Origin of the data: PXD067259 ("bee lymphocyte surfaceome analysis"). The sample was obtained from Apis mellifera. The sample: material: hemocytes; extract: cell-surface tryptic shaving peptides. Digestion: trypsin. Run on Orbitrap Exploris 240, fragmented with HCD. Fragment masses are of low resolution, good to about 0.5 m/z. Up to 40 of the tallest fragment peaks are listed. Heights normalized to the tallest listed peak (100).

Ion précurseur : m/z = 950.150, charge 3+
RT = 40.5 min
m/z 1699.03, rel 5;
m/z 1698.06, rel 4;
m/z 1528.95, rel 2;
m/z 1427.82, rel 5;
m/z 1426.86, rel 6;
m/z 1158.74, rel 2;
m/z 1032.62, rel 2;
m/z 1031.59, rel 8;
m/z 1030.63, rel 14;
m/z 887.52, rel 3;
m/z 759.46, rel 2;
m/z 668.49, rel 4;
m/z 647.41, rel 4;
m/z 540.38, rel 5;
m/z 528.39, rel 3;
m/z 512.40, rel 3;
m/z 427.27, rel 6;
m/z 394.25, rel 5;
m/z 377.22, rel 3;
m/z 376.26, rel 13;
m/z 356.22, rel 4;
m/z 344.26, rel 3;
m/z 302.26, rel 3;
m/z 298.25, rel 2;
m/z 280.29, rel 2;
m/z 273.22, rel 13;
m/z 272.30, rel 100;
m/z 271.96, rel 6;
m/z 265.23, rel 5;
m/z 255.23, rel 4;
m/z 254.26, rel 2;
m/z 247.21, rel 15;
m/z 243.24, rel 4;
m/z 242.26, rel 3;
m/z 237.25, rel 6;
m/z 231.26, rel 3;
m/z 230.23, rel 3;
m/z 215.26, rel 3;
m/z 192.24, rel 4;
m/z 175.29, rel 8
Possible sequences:
1. YTELGNATSITPSIELKPNTAPYDPR | 90%
Elemental formula: C126H198N32O43
Calculated monoisotopic mass: 2847.4291 Da
Matched intensity: 68%
Protein's organism: Apis mellifera
Measured neutral mass: 2847.428 Da
Residues whose order the peaks leave open: Y1-T2, L4-T11, P12-S13, I14-L16, P18-A21, P22-D24
Peak assignments: {"175.29": "y1", "237.25": "a2", "247.21": "b2-H2O", "255.23": "y2-NH3", "265.23": "b2", "272.30": "y2", "376.26": "b3-H2O", "377.22": "b3-H2O isotope", "394.25": "b3", "647.41": "y5", "668.49": "b13(2+)", "1030.63": "y9", "1031.59": "y9 isotope", "1158.74": "y10", "1698.06": "y15", "1699.03": "y15 isotope"}